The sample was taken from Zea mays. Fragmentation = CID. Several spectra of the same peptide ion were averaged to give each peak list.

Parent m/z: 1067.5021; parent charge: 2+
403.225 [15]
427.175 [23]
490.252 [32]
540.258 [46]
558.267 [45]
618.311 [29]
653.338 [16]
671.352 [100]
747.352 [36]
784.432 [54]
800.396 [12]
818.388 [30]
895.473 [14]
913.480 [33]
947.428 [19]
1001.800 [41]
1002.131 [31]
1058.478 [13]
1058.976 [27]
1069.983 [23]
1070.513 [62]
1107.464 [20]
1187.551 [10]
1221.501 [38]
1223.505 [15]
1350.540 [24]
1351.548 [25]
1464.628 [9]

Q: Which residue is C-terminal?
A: R (arginine).

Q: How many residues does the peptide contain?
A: Peptide length = 18 residues.

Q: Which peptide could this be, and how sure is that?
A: DLESLLLENC[+57.0215]EAEQSEVR
Conf.: firm
Also possible: -

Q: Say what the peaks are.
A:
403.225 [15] y3
427.175 [23] b4-H2O
490.252 [32] y4
540.258 [46] b5-H2O
558.267 [45] b5
618.311 [29] y5
653.338 [16] b6-H2O
671.352 [100] b6
747.352 [36] y6
784.432 [54] b7
800.396 [12] n/a
818.388 [30] y7
895.473 [14] b8-H2O
913.480 [33] b8
947.428 [19] y8
1001.800 [41] n/a
1002.131 [31] n/a
1058.478 [13] p-H2O²⁺
1058.976 [27] p-NH3²⁺
1069.983 [23] n/a
1070.513 [62] n/a
1107.464 [20] y9
1187.551 [10] b10
1221.501 [38] y10
1223.505 [15] n/a
1350.540 [24] y11
1351.548 [25] y11 isotope
1464.628 [9] n/a

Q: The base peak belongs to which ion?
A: m/z 671.352: b6, the first 6 residues (DLESLL), charge 1+.

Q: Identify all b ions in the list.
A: b5, b6, b7, b8 and b10.